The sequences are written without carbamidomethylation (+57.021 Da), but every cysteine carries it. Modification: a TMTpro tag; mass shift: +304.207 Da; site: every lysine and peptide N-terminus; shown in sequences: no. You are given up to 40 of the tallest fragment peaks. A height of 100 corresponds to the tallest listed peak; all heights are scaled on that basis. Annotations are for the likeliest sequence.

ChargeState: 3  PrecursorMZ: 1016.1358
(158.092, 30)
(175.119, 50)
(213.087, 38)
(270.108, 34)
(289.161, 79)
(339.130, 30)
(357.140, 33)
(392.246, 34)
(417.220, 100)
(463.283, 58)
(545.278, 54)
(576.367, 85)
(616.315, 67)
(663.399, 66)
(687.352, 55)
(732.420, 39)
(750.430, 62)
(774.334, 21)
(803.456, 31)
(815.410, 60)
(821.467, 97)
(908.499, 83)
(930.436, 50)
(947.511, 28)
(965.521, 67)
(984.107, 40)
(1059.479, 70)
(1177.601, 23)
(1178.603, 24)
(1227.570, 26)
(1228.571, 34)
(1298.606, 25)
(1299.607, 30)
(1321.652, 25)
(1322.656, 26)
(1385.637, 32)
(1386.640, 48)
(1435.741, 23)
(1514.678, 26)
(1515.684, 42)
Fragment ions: y1 at 175.119 | y3 at 289.161 | y5 at 417.220 | y6 at 545.278 | y7 at 616.315 | y8 at 687.352 | y9 at 815.410 | y10 at 930.436 | y11 at 1059.479 | b1 at 392.246 | b2 at 463.283 | b3 at 576.367 | b4 at 663.399 | b5 at 750.430 | b6 at 821.467 | b7 at 908.499 | b8 at 965.521 | b10 at 1177.601 | b12 at 1321.652 | y1-NH3 at 158.092 | y13-H3PO4 at 1227.570 | y14-H3PO4 at 1298.606 | y15-H3PO4 at 1385.637 | y16-H3PO4 at 1514.678 | b5-H2O at 732.420 | b6-H2O at 803.456 | b8-H2O at 947.511 | internal-PD at 213.087 | internal-GPD at 270.108 | internal-SGPD at 357.140 | b10 isotope at 1178.603 | y13-H3PO4 isotope at 1228.571 | y14-H3PO4 isotope at 1299.607 | b12 isotope at 1322.656 | y15-H3PO4 isotope at 1386.640 | y16-H3PO4 isotope at 1515.684
Top candidate: SALSSASGPDSGIESAS[+79.9663]VEDQAAQGAGGR 95%
Modified residues: phosphorylation on S17
Elemental formula: C113[13C]7H198N35[15N]2O53P
Monoisotopic mass: 3045.3849 Da
Mass error: +0.2 ppm
Share of listed intensity explained: 94%
Bond coverage: 19 of 28
From protein: Kinesin-like protein KIF7 (KIF7, Q2M1P5)
Location: 452-480
Organism: Homo sapiens

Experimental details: Organism: Homo sapiens. Experimental condition: method: TMTpro 18-plex, Orbitrap HCD MS2. For digestion, trypsin was used. The method of fragmentation was HCD.